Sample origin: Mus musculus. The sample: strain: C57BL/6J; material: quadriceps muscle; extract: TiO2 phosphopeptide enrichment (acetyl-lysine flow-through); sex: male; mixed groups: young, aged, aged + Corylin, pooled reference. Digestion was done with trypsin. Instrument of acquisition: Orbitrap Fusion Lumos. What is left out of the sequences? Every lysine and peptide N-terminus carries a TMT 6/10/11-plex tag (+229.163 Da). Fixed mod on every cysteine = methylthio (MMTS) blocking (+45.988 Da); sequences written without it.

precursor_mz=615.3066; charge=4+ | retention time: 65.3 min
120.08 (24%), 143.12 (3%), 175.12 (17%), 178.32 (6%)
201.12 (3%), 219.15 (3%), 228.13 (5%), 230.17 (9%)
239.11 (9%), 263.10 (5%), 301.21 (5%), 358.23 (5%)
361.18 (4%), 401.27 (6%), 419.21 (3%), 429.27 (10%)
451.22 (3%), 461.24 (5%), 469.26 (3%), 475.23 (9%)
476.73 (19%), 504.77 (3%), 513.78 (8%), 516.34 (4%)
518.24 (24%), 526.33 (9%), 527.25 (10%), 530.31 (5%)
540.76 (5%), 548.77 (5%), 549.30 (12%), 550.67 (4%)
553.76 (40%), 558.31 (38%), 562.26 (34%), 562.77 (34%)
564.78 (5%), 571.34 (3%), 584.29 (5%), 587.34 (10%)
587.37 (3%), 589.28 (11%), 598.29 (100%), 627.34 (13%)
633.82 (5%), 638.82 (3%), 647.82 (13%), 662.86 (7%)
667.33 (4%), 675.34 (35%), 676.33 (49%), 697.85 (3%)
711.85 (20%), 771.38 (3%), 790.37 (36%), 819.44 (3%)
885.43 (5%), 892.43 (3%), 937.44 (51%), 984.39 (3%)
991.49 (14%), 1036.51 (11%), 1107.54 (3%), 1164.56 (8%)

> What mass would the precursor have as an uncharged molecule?
M = (m/z − 1.00728) × 4 = 2457.197 Da.

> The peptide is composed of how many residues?
Length: 22 residues.

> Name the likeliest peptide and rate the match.
#1 RGT(+79.97)GGVDTAAVGAVFDISNADR [very high]

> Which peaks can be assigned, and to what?
y1 175.12, y3 361.18, y4 475.23, y5 562.26, y6 675.34, y7 790.37, y8 937.44, y9 1036.51, y10 1107.54, y11 1164.56, b6++ 419.21, b7++ 476.73, b8++ 527.25, b9++ 562.77, b10++ 598.29, b11++ 647.82, b12++ 676.33, b13++ 711.85, b16++ 892.43, b3-H3PO4 526.33, b8-H2O++ 518.24, b9-H3PO4++ 513.78, b9-H2O++ 553.76, b10-H3PO4++ 549.30, b10-H2O++ 589.28, b11-H2O++ 638.82, b12-H3PO4++ 627.34, b12-H2O++ 667.33, b13-H3PO4++ 662.86, internal IS 201.12, internal AVG 228.13, internal FD 263.10, immonium F 120.08, tag ion 230.17

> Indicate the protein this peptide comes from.
Creatine kinase M-type (Ckm, P07310), residues 320 to 341.

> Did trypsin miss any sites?
Yes: after R1 (1 in all).

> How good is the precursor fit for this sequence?
Referenced to the computed m/z of 615.3036, the error is +4.9 ppm.